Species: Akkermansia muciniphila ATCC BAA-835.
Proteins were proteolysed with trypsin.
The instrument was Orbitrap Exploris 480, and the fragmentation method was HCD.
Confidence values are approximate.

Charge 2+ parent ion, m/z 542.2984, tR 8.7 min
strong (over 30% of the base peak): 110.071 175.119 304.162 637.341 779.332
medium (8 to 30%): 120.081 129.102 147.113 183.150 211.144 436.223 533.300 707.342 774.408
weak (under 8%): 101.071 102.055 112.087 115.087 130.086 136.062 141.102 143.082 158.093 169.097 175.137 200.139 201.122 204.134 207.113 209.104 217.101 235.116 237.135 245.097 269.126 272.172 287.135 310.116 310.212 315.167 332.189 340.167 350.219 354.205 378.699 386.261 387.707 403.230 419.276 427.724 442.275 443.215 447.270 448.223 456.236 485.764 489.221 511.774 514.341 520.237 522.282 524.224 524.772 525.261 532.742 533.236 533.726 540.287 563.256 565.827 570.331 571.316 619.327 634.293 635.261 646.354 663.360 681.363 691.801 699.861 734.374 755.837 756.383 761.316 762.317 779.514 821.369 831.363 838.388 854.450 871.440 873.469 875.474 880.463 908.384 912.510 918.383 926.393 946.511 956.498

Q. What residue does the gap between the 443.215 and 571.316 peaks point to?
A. Here the gap is 128.101, a match for lysine (K) with its residue mass of 128.095.

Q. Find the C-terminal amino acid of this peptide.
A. Arginine (R).

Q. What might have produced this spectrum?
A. VLHYKMHR (fairly confident)

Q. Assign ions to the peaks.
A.
110.07 → imm H
175.12 → y1
436.22 → y6++
533.30 → prec-H2O++
571.32 → y4
734.37 → y5
112.09 → imm R-NH3
350.22 → b3
158.09 → y1-NH3
871.44 → y6
443.22 → y3